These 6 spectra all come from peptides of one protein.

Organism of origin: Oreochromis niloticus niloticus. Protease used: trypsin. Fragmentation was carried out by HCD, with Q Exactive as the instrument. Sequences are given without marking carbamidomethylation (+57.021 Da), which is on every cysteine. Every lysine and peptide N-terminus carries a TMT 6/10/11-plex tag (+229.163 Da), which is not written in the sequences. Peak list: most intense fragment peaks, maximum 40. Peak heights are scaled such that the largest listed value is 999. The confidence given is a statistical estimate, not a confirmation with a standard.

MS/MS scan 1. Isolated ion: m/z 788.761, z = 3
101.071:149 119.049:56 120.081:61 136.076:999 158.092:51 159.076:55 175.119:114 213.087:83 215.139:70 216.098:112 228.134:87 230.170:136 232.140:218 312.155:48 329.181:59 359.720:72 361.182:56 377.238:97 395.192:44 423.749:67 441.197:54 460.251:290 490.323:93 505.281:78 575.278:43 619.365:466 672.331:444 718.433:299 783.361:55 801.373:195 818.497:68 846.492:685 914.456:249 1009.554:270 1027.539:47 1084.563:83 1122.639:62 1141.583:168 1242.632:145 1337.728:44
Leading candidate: FLEVQYLTGGLIEPDVEGR
Confidence: firm, 99%
Ions assigned:
immonium Y	136.076
b5	846.492
b3	619.365
y6	672.331
b4	718.433
y4	460.251
b6	1009.554
y8	914.456
y2	232.140
y7	801.373
y11	1141.583
immonium Q	101.071
y12	1242.632
intact tag	230.170
y1	175.119
internal TGG	216.098
b1	377.238
b2	490.323
internal VQ	228.134
y10	1084.563
internal PD	213.087
internal LT	215.139
a5	818.497
b7	1122.639
immonium F	120.081
internal LTGG	329.181
y3	361.182
y7-H2O	783.361
internal TG	159.076
internal EPDV	441.197
y1-NH3	158.092
internal PDV	312.155
y9	1027.539
b10	1337.728
y5	575.278

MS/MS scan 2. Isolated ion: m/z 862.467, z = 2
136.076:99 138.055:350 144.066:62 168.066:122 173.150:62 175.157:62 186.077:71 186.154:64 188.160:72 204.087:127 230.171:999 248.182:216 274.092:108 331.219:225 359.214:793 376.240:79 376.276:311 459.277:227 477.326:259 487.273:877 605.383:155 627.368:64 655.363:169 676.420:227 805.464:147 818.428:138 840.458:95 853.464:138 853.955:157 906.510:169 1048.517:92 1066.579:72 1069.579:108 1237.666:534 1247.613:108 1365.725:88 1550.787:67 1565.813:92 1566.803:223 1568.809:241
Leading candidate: EQPAYTEAQTK
Confidence: firm, 99%
Ions assigned:
intact tag	230.171
b2	487.273
b1	359.214
y9	1237.666
y1	376.276
y2	477.326
a2	459.277
y4	676.420
a1	331.219
y6	906.510
b4	655.363
parent-NH3++	853.955
y3	605.383
y5	805.464
parent-H2O++	853.464
b5	818.428
y7	1069.579
b9	1247.613
immonium Y	136.076
b7	1048.517
y10	1365.725
a4	627.368

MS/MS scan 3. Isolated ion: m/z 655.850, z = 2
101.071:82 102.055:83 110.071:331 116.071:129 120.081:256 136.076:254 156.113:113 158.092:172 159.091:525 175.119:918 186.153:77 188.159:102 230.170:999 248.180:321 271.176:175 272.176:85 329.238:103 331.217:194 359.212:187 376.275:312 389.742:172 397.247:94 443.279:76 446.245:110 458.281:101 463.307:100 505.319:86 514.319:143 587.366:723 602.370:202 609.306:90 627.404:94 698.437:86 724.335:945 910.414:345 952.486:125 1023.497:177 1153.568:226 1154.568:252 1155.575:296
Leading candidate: ESYDWLIR
Confidence: firm, 99%
Ions assigned:
intact tag	230.170
b4	724.335
y1	175.119
y4	587.366
immonium W	159.091
b5	910.414
immonium Y	136.076
a1	331.217
b1	359.212
b6	1023.497
y2-NH3	271.176
y1-NH3	158.092
y7	952.486
b2	446.245
b3	609.306
immonium E	102.055

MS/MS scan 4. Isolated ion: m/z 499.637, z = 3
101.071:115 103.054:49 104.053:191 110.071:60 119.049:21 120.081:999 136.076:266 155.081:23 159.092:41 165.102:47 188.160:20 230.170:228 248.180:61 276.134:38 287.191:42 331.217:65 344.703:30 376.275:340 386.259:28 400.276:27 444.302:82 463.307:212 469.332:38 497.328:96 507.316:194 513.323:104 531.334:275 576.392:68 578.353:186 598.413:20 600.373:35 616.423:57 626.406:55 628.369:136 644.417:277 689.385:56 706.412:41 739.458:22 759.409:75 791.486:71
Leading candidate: TISLFQAMK
Confidence: firm, 99%
Ions assigned:
immonium F	120.081
y1	376.275
b4	644.417
b3	531.334
intact tag	230.170
y2	507.316
immonium M	104.053
y3	578.353
immonium Q	101.071
b3-H2O	513.323
b2	444.302
b5	791.486
b1	331.217
a4	616.423
y4-NH3	689.385
b4-H2O	626.406
y4	706.412
internal FQ	276.134

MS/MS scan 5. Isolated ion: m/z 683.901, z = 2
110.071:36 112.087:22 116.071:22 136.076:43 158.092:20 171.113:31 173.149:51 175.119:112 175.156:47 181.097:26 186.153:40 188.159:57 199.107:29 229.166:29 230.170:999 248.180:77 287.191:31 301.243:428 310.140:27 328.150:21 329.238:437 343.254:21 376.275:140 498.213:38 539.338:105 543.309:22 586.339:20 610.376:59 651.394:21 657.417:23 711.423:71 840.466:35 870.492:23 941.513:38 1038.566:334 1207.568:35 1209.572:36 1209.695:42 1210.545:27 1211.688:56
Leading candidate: VPTETAYK
Confidence: firm, 99%
Ions assigned:
intact tag	230.170
b1	329.238
a1	301.243
y7	1038.566
y1	376.275
y2	539.338
y4	711.423
y3	610.376
immonium Y	136.076
y6	941.513
y5	840.466
internal PT-CO	171.113
internal PT	199.107
internal PTE-H2O	310.140
internal PT-H2O	181.097
internal PTE	328.150

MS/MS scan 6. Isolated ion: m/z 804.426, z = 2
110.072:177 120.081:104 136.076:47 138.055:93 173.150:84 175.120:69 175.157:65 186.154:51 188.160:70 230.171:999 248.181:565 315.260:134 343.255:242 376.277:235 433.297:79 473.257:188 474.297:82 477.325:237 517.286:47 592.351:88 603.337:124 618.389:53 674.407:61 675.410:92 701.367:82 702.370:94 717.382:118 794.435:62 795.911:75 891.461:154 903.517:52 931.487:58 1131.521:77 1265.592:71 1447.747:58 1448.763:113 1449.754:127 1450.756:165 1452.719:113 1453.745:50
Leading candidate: IMENPSDDTK
Confidence: firm, 99%
Ions assigned:
intact tag	230.171
b1	343.255
y2	477.325
y1	376.277
y6	891.461
a1	315.260
b3	603.337
b4	717.382
y3	592.351
b2	474.297
b8	1131.521
parent-NH3++	795.911
y9	1265.592

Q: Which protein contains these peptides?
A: Plectin b (plecb, A0A669E617).